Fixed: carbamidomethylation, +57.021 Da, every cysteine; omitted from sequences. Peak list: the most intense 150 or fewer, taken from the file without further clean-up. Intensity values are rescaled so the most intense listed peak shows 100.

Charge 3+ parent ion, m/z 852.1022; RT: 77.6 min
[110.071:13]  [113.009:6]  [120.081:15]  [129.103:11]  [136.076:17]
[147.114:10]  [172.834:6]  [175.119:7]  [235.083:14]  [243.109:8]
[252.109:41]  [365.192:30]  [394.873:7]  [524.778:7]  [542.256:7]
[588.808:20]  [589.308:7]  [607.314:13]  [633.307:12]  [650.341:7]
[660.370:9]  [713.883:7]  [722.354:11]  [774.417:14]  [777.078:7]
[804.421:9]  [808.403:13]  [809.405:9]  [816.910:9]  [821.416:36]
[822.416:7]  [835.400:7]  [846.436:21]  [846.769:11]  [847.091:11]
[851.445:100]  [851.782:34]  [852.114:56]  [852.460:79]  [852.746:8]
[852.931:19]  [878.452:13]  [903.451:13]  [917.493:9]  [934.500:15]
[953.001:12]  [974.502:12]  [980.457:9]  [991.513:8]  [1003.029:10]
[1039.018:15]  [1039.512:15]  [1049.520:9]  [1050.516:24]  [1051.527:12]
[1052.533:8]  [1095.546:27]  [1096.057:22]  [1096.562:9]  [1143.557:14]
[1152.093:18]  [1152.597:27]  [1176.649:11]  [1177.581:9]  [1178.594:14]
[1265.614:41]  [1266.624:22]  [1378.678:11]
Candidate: NHLIEDVLNQLSQFENEDLRK
Posterior probability: 0.99
Calculated mass: 2553.2823 Da
Error: +1.0 ppm
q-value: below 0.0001
Species: Homo sapiens
Observed mass: 2553.285 Da
Residues the ladder does not order: N1-H2, E17-R20
Marked peaks: 110.071 -> immonium H | 120.081 -> immonium F | 129.103 -> y1-H2O | 147.114 -> y1 | 235.083 -> b2-NH3 | 243.109 -> int. NQ | 252.109 -> b2 | 365.192 -> b3 | 524.778 -> b9++ | 588.808 -> b10++ | 589.308 -> b10++ isotope | 607.314 -> b5 | 633.307 -> y10++ | 660.370 -> y5 | 722.354 -> b6 | 774.417 -> y6 | 821.416 -> b7 | 822.416 -> b7 isotope | 846.436 -> prec-NH3+++ | 846.769 -> prec-NH3+++ isotope | 903.451 -> y7 | 934.500 -> b8 | 974.502 -> y16++ | 1039.018 -> y17++ | 1039.512 -> y17++ isotope | 1050.516 -> y8 | 1051.527 -> y8 isotope | 1052.533 -> y8 2nd isotope | 1095.546 -> y18++ | 1152.093 -> y19++ | 1152.597 -> y19++ isotope | 1178.594 -> y9 | 1265.614 -> y10 | 1266.624 -> y10 isotope | 1378.678 -> y11

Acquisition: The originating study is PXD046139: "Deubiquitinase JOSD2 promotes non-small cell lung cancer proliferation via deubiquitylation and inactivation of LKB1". The sample was taken from Homo sapiens. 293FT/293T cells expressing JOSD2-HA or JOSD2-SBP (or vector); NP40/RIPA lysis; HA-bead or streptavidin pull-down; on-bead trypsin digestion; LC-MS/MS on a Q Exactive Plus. Conditions of this sample: material: cell lysate affinity pull-down. Cleaved with trypsin. Tandem mass spectra were obtained on Q Exactive Plus by means of HCD fragmentation.